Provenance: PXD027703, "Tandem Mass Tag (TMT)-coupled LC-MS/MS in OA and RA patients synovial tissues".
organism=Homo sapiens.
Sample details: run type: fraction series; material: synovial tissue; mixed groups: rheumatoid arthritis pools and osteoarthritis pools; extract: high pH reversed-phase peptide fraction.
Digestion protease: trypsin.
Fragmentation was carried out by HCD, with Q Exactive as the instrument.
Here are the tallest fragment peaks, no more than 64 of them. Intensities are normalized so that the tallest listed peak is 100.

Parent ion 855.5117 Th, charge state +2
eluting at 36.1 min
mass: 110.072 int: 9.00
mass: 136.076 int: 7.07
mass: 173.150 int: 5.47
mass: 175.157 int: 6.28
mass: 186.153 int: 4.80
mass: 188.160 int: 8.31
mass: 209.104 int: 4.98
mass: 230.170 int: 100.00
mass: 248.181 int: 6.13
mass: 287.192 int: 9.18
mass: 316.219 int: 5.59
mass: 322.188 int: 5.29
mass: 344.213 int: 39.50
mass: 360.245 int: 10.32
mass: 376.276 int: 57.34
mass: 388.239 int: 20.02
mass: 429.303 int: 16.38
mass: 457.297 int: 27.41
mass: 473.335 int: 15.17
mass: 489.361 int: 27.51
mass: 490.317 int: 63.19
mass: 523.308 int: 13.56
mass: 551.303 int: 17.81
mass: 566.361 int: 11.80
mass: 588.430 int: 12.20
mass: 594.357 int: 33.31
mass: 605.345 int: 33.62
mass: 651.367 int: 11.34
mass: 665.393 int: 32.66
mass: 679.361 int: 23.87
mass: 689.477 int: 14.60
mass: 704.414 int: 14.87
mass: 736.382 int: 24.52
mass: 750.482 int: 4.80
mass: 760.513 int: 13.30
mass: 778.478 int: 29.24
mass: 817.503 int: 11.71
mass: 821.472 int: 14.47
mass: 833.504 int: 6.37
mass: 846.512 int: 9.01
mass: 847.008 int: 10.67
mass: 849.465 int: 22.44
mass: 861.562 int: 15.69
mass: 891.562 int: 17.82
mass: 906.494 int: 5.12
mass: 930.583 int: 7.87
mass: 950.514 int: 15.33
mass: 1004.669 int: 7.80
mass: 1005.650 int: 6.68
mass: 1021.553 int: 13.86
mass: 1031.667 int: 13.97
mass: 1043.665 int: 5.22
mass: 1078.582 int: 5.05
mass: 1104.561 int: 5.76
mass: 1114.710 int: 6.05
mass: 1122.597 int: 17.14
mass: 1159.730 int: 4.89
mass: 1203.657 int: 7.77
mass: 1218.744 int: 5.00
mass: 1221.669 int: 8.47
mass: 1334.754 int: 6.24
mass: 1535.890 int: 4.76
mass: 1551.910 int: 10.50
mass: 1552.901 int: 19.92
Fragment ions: Y immonium 136.08, cleaved tag 230.17, b_1 287.19, a_2 360.25, y_1 376.28, b_2 388.24, y_2 489.36, a_3 523.31, b_3 551.30, y_3 588.43, a_4 651.37, b_4 679.36, y_4 689.48, b_5 736.38, y_5 760.51, a_6 821.47, precursor-H2O++ 846.51, precursor-NH3++ 847.01, b_6 849.47, y_6 861.56, b_7 950.51, b_8 1021.55, y_8 1031.67, b_9 1122.60, y_9 1159.73, b_10-H2O 1203.66, b_10 1221.67, b_11 1334.75
Call: (tmt)-GTYQGLTATVLK(tmt)
Reliability: high, 99%
Next best: none close
PTMs: a TMT 6/10/11-plex tag on the N-terminus and a TMT 6/10/11-plex tag on K12
Molecular formula: C72[13C]8H134N16[15N]2O22
Calculated monoisotopic mass: 1709.0129 Da
Precursor mass error: -2.4 ppm
Matched intensity: 51%
Protein: Tricarboxylate transport protein, mitochondrial (SLC25A1, P53007)
Protein positions: 179-190
Stretches of unproven order: none